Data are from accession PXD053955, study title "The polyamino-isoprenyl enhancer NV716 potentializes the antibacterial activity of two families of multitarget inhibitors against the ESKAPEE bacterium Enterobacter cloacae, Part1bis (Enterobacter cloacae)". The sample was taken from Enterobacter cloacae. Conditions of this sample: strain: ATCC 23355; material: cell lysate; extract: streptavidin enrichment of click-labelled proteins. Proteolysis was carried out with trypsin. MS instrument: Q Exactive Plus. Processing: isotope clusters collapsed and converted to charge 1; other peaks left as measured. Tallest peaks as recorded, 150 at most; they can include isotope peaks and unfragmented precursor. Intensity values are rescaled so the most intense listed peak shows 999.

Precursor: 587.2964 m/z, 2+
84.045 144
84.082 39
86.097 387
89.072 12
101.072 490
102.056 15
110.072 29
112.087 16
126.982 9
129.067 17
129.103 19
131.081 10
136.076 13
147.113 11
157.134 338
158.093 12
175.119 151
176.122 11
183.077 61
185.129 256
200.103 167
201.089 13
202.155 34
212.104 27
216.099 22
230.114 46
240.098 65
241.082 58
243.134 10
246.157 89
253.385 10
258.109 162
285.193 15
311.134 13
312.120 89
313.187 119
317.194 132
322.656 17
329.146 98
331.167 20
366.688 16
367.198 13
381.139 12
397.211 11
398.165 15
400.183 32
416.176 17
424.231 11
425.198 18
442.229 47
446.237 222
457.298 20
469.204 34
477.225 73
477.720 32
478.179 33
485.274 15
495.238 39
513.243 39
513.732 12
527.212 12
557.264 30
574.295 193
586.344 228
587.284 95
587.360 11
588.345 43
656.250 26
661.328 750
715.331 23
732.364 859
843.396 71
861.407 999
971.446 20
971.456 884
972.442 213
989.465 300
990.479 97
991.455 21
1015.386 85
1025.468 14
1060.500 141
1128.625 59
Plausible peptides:
* LAQEASQEAAR, 99%
Monoisotopic mass: 1172.5786 Da | Mass error: -0.3 ppm | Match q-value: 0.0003 | Observed mass: 1172.578 Da | Residues whose order the peaks leave open: none
Identified fragments:
mz,ion
84.045,imm(E-H2O)
86.097,imm(L/I)
101.072,imm(Q)
102.056,imm(E)
112.087,imm(R-NH3)
157.134,a_2
158.093,y_1-NH3
175.119,y_1
176.122,y_1 iso1
183.077,EA-H2O internal
185.129,b_2
200.103,AQ internal
201.089,EA internal
216.099,SQ internal
230.114,QE-CO internal
240.098,QE-H2O internal
246.157,y_2
258.109,QE internal
285.193,a_3
311.134,AQE-H2O internal
313.187,b_3
317.194,y_3
322.656,y_6-NH3(2+)
329.146,AQE internal
331.167,y_6(2+)
366.688,y_7(2+)
400.183,AQEA internal
416.176,QEAS internal
442.229,b_4
446.237,y_4
495.238,y_9(2+)
557.264,y_5-NH3
574.295,y_5
661.328,y_6
715.331,y_7-NH3
732.364,y_7
843.396,y_8-H2O
861.407,y_8
971.456,y_9-H2O
972.442,y_9-NH3
989.465,y_9
1060.500,y_10